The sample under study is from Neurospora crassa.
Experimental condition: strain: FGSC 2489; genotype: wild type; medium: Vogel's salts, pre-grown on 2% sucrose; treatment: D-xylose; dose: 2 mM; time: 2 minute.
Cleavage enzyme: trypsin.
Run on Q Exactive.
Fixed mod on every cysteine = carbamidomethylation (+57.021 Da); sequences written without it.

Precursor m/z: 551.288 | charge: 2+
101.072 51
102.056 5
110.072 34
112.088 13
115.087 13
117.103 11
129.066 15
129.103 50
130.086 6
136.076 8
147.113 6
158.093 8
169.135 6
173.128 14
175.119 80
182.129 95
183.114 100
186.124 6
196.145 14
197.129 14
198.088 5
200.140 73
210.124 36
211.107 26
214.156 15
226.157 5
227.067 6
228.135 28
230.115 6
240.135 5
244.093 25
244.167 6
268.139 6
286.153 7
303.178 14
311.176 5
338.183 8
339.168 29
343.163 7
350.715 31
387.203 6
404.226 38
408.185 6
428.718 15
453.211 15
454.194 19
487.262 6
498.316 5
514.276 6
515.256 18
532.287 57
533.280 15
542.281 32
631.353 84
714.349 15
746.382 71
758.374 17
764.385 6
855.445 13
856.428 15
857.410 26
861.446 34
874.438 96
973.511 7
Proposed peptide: QVQDVQTQR [near certain, 99%]
Modifications: none
Intensity explained: 61%
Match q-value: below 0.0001
Taxon: Neurospora crassa
Residues the ladder does not order: none
Peaks accounted for:
- 874.438: y7
- 631.353: y5
- 175.119: y1
- 200.140: a2
- 746.382: y6
- 532.287: y4
- 101.072: a1
- 404.226: y3
- 210.124: b2-H2O
- 542.281: precursor-H2O++
- 339.168: b3-NH3
- 228.135: b2
- 857.410: y7-NH3
- 211.107: b2-NH3
- 244.093: QD internal
- 454.194: b4-NH3
- 515.256: y4-NH3
- 453.211: b4-H2O
- 856.428: y7-H2O
- 428.718: y7-H2O++
- 303.178: y2
- 112.088: immonium R-NH3
- 338.183: b3-H2O
- 158.093: y1-NH3
- 286.153: y2-NH3
- 973.511: y8
- 343.163: VQD internal
- 230.115: QT internal
- 514.276: y4-H2O
- 487.262: y8++
- 387.203: y3-NH3